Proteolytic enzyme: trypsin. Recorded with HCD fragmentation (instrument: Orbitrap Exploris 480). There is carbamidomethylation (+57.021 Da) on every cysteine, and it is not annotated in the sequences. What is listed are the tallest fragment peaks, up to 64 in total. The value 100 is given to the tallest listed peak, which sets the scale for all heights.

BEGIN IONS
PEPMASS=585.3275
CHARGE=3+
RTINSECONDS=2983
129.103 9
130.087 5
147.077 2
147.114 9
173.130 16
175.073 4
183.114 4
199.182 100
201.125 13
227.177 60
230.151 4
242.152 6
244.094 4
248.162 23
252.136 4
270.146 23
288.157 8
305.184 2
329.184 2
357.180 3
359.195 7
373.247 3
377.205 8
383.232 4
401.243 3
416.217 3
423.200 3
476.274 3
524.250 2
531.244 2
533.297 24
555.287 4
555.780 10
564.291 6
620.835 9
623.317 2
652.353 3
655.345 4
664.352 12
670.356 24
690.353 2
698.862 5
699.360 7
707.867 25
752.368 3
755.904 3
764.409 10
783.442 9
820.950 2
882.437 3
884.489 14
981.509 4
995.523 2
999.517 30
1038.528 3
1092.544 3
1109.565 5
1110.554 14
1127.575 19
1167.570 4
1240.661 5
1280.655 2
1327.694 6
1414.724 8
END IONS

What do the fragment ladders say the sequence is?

Precursor record: m/z 585.3275 | charge 3+ | neutral mass 1752.961 Da.

y series, read from the C-terminus, starting from water plus a proton (19.018):
y1 147.114: +128.096 = K
y2 248.162: +101.048 = T
y3 377.205: +129.043 = E
y4 476.274: +99.069 = V
y5 533.297: +57.023 = G
y6 670.356: +137.059 = H
y7 783.442: +113.086 = L/I
y8 884.489: +101.047 = T
y9 999.517: +115.028 = D
y10 1127.575: +128.058 = Q
y11 1240.661: +113.086 = L/I
y12 1327.694: +87.033 = S
y13 1414.724: +87.030 = S
Whole peptide (MH+) minus the last y ion: 339.24 = unidentified residues

These steps get as far as {339.24}SSLQDTLHGVETK, leaving the gaps open. Leu and Ile weigh the same, so both are written L.

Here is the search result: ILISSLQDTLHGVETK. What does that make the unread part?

The gap of 339.24 is ILI, calculated 339.252.
Whole peptide: calculated 1752.962 Da, measured 1752.961.

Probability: 99%
Fragment annotation:
147.114,y1
248.162,y2
377.205,y3
476.274,y4
533.297,y5
670.356,y6
783.442,y7
884.489,y8
999.517,y9
1127.575,y10
564.291,y10²⁺
1240.661,y11
620.835,y11²⁺
1327.694,y12
664.352,y12²⁺
1414.724,y13
707.867,y13²⁺
764.409,y14²⁺
820.950,y15²⁺
227.177,b2
129.103,y1-H2O
130.087,y1-NH3
230.151,y2-H2O
359.195,y3-H2O
981.509,y9-H2O
1109.565,y10-H2O
1110.554,y10-NH3
555.287,y10-H2O²⁺
555.780,y10-NH3²⁺
655.345,y12-H2O²⁺
698.862,y13-H2O²⁺
699.360,y13-NH3²⁺
199.182,a2
147.077,SS-CO internal
173.130,IS-CO internal
175.073,SS internal
183.114,IS-H2O internal
201.125,IS internal
242.152,LQ internal
244.094,QD internal
270.146,ISS-H2O internal
288.157,ISS internal
329.184,SLQ internal
357.180,LQD internal
401.243,LISS internal
416.217,SSLQ internal
423.200,HGVE internal